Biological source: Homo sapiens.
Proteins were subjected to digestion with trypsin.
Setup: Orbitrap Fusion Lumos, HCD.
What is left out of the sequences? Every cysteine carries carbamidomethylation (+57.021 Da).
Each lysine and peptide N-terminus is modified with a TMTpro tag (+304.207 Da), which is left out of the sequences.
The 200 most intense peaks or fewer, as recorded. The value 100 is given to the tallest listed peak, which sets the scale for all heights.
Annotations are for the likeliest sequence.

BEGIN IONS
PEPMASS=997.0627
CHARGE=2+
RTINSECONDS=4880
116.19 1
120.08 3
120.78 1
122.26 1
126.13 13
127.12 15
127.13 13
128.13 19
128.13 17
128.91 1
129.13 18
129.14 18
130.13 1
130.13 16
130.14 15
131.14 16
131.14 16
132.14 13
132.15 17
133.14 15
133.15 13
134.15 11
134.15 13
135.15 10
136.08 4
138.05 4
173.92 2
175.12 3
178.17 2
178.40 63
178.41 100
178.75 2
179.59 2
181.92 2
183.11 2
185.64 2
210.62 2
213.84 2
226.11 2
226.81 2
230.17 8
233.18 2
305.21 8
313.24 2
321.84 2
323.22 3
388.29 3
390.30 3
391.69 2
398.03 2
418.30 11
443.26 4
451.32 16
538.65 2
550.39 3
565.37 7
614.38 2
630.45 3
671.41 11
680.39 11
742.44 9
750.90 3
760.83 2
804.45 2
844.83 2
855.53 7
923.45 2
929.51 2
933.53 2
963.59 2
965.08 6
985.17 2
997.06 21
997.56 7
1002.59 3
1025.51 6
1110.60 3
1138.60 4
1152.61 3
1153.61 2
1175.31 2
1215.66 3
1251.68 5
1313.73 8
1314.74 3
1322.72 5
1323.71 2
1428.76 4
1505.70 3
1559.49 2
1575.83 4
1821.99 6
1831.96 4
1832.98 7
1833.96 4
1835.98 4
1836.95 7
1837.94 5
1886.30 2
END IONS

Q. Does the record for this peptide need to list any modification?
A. No reportable modification.

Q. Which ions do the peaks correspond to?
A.
ion	m/z
precursor 2+	997.06
tag reporter	128.13
tag reporter	129.13
tag reporter	129.14
tag reporter	128.13
tag reporter	132.15
tag reporter	131.14
tag reporter	131.14
y1	451.32
tag reporter	130.13
tag reporter	127.12
tag reporter	130.14
tag reporter	133.14
tag reporter	127.13
tag reporter	134.15
tag reporter	126.13
tag reporter	132.14
tag reporter	133.15
b1	418.30
y3	671.41
b3	680.39
tag reporter	134.15
tag reporter	135.15
y4	742.44
cleaved tag	305.21
y9	1313.73
precursor 2+ isotope	997.56
b2	565.37
y5	855.53
b6	1025.51
b8	1251.68
b9	1322.72
b7	1138.60
imm Y	136.08
y11	1575.83
y10	1428.76
a1	390.30
a7	1110.60
y9 isotope	1314.74
imm F	120.08
b9 isotope	1323.71
y2	614.38
tag reporter	130.13

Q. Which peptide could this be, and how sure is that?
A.
  IFDSEEILAGYK | 99%